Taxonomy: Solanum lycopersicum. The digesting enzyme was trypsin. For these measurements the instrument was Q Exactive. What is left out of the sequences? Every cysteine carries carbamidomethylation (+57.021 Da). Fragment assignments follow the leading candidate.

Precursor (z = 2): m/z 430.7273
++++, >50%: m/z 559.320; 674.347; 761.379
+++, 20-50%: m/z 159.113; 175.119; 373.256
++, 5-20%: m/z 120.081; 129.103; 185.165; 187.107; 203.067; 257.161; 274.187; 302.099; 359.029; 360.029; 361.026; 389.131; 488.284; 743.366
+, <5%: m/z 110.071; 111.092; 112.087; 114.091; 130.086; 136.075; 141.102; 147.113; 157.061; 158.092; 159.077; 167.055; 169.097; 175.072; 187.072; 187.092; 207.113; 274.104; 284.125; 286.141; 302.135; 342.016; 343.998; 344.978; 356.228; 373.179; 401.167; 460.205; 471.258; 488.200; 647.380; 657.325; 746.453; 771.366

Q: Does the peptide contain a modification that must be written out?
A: No.

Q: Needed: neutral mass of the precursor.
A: The calculation (m/z − 1.00728) × 2 returns 859.440 Da.

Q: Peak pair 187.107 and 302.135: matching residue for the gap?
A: The interval measures 115.028 and matches aspartate (D), residue mass 115.027.

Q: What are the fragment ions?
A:
  175.119 y1 +R
  274.187 y2 +V
  373.256 y3 +V
  488.284 y4 +D
  559.320 y5 +A
  674.347 y6 +D
  761.379 y7 +S
  187.107 b2 +VS
  302.135 b3 +D
  488.200 b5 +AD
  158.092 y1-NH3
  257.161 y2-NH3
  356.228 y3-NH3
  471.258 y4-NH3
  657.325 y6-NH3
  743.366 y7-H2O
  169.097 b2-H2O
  284.125 b3-H2O
  159.113 a2
  460.205 a5
  159.077 int(DA-CO)
  175.072 int(SD-CO)
  187.072 int(DA)
  203.067 int(SD)
  274.104 int(SDA)
  286.141 int(ADV)
  302.099 int(DAD)
  389.131 int(SDAD)
  401.167 int(DADV)
  112.087 Imm-R-NH3

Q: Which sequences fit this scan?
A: VSDADVVR
Reliability: very strong, 99%

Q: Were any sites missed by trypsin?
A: No site was missed.